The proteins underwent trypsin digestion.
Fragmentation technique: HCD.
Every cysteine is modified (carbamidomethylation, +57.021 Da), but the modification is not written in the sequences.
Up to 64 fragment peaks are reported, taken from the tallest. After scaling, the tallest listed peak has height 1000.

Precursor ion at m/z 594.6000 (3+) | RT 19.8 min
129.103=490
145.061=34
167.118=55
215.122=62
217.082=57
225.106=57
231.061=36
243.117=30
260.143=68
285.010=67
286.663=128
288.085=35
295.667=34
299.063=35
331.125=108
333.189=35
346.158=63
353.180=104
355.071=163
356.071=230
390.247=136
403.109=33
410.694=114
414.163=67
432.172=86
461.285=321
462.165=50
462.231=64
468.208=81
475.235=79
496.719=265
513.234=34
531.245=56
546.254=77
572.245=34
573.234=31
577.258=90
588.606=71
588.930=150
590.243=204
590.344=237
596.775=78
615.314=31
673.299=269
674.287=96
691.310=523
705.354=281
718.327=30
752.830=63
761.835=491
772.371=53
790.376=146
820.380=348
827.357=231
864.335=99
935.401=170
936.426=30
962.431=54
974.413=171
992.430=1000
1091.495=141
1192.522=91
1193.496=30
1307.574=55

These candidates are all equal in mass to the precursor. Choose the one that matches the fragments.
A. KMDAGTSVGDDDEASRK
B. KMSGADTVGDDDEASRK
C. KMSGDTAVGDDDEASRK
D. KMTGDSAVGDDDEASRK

B

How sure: fairly confident, 90%
Annotation:
390.25	y3
461.29	y4
295.67	y5(2+)
705.35	y6
353.18	y6(2+)
820.38	y7
410.69	y7(2+)
935.40	y8
468.21	y8(2+)
992.43	y9
496.72	y9(2+)
1091.50	y10
546.25	y10(2+)
596.78	y11(2+)
1307.57	y12
761.84	y15(2+)
827.36	y16(2+)
260.14	b2
475.24	b5
691.31	b7
346.16	b7(2+)
790.38	b8
962.43	b10
129.10	y1-H2O
286.66	y5-H2O(2+)
974.41	y9-H2O
752.83	y15-H2O(2+)
243.12	b2-NH3
572.25	b6-H2O
573.23	b6-NH3
673.30	b7-H2O
674.29	b7-NH3
772.37	b8-H2O
588.61	precursor-H2O(3+)
588.93	precursor-NH3(3+)
145.06	int SG
217.08	int DT
231.06	int DD
288.09	int GDD
331.13	int SGAD
403.11	int GDDD